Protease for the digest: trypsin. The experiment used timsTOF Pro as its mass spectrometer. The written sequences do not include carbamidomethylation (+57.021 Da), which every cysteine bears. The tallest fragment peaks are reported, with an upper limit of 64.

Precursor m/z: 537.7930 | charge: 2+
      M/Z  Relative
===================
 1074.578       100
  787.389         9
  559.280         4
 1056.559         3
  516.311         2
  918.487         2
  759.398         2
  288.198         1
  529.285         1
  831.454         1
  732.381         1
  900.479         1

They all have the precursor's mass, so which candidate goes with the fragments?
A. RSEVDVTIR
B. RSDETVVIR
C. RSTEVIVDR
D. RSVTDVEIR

RSVTDVEIR (D).

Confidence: 99%
Fragment matches: 288.198 (y_2); 516.311 (y_4); 529.285 (parent-NH3²⁺); 559.280 (b_5); 732.381 (y_6); 759.398 (a_7); 787.389 (b_7); 831.454 (y_7); 900.479 (b_8); 918.487 (y_8); 1074.578 (parent)